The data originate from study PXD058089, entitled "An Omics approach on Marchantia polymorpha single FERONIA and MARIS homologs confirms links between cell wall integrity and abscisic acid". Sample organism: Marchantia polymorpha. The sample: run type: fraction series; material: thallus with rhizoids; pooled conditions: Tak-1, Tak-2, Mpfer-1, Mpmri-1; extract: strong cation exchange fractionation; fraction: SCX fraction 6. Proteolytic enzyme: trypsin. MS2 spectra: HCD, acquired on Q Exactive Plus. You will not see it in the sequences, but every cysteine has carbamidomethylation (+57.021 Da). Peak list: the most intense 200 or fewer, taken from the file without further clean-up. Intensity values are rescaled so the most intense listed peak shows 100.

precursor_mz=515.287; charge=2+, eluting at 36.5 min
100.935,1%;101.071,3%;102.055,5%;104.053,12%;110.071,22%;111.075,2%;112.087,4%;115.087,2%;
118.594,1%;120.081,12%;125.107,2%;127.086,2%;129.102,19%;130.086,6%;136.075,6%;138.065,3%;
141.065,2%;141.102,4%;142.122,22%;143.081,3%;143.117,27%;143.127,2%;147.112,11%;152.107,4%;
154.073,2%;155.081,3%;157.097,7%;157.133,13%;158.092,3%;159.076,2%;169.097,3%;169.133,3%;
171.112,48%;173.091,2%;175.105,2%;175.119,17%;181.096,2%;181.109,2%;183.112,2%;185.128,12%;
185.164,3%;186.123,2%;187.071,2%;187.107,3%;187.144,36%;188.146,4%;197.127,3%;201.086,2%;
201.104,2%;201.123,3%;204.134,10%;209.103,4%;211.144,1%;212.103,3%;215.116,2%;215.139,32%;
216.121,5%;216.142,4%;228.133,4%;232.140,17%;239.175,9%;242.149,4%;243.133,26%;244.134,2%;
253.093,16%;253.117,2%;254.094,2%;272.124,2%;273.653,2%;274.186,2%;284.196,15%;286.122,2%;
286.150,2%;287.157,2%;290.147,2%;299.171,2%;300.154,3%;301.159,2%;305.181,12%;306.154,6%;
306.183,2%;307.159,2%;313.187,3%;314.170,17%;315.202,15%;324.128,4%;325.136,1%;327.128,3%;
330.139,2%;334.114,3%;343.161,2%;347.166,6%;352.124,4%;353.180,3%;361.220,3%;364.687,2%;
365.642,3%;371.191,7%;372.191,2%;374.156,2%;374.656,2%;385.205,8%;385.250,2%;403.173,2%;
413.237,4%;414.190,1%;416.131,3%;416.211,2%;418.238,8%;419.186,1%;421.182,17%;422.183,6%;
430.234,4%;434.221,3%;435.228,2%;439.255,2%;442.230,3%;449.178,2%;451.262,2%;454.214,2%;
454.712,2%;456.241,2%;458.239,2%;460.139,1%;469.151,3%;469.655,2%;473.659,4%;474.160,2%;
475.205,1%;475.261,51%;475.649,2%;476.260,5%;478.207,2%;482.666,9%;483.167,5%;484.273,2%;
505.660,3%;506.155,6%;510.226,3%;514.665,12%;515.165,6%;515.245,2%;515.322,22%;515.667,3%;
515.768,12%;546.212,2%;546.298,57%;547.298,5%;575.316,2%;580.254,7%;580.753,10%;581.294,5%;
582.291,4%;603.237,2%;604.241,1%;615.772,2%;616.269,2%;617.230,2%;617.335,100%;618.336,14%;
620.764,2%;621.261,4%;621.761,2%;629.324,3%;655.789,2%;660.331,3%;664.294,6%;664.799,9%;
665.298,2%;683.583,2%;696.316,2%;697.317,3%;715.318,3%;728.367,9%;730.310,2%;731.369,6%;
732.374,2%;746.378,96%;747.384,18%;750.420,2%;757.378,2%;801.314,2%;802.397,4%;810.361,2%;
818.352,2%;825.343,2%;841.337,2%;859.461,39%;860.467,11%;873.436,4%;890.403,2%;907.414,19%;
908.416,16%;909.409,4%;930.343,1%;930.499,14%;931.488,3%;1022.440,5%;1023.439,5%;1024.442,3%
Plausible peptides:
1. VAIEAAGGSVR (prob. 99%)
PTMs: none; Chemical formula: C43H76N14O15; Theoretical neutral mass: 1028.5615 Da; Share of listed intensity explained: 49%; Cleavages seen: 10 of 10; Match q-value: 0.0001; Neutral mass: 1028.559 Da; Stretches of unproven order: none
Fragment assignments:
- immonium E, 102.055
- immonium R-NH3, 112.087
- int. AA-CO, 115.087
- int. AA, 143.081
- a2, 143.117
- int. AI-CO, 157.133
- y1-NH3, 158.092
- int. SV-H2O, 169.097
- b2, 171.112
- int. EA-CO, 173.091
- y1, 175.119
- int. AI, 185.128
- int. SV, 187.107
- int. EA, 201.086
- int. IE-CO, 215.139
- int. IE-CO M+1, 216.142
- int. IE, 243.133
- int. IE M+1, 244.134
- int. EAA, 272.124
- y6++, 273.653
- y2, 274.186
- b3, 284.196
- int. AIE, 314.170
- y3, 361.220
- y8-H2O++, 364.687
- int. AIEA, 385.205
- b4, 413.237
- y4, 418.238
- y9++, 430.234
- y5-NH3, 458.239
- y5, 475.261
- y5 M+1, 476.260
- b5, 484.273
- y6, 546.298
- y6 M+1, 547.298
- y7, 617.335
- y7 M+1, 618.336
- y8-H2O, 728.367
- y8, 746.378
- y8 M+1, 747.384
- y9, 859.461
- y9 M+1, 860.467
- y10, 930.499
Apparently also in the isolation window: GVAAALQEDR, 2+, precursor 515.27. Ions: b2 157.097, b3 228.133, y2 290.147, b4 299.171, y3 419.186, y5 660.331, y6 731.369, y8 873.436